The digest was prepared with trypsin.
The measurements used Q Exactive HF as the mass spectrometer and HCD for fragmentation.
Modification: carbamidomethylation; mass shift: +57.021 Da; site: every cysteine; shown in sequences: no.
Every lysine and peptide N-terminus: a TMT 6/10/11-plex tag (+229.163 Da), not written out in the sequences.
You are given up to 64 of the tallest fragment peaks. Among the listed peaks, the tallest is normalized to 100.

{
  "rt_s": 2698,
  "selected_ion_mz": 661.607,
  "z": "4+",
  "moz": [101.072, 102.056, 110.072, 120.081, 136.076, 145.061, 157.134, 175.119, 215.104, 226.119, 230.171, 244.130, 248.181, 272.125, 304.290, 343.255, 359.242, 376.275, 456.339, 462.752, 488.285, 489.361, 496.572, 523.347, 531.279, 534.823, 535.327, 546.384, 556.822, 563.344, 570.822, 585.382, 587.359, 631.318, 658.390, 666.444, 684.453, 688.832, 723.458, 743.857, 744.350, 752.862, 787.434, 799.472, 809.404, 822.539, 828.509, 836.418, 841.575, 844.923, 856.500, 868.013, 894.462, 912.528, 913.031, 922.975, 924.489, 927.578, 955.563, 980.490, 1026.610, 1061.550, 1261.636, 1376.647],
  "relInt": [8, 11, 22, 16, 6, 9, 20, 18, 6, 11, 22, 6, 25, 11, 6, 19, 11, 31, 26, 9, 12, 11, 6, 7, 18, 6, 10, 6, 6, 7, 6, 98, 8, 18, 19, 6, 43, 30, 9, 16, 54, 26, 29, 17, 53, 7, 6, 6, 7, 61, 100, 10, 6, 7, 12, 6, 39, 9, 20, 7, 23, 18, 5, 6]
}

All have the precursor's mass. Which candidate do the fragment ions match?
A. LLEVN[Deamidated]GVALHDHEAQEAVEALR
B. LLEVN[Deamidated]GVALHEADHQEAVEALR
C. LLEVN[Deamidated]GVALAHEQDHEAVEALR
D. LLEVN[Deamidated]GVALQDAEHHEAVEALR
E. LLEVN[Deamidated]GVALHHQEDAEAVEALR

LLEVN[Deamidated]GVALQDAEHHEAVEALR, choice D. In terms of matched b and y ions, the counts are 20 for A, 20 for B, 22 for C, 28 for D and 20 for E.

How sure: firm, 99%
Assignments: {"b6+": 856.500, "b3+": 585.382, "y15++": 844.923, "y13-NH3++": 744.350, "y14++": 809.404, "b4+": 684.453, "y8+": 924.489, "y12++": 688.832, "y7+": 787.434, "y13++": 752.862, "b2+": 456.339, "b8+": 1026.610, "intact tag": 230.171, "imm(H)": 110.072, "b7+": 955.563, "b1+": 343.255, "y6+": 658.390, "y11++": 631.318, "y9++": 531.279, "y9+": 1061.550, "y1+": 175.119, "b5+": 799.472, "y13-H2O++": 743.857, "y4+": 488.285, "y3+": 359.242, "internal VN[Deamidated]G": 272.125, "imm(E)": 102.056, "y8++": 462.752, "a7+": 927.578, "y5+": 587.359, "imm(Q)": 101.072, "y18++": 980.490, "y17++": 922.975, "b4-H2O+": 666.444, "y16++": 894.462, "y15-NH3++": 836.418, "y12+": 1376.647, "internal VN[Deamidated]": 215.104, "a6+": 828.509, "y11+": 1261.636}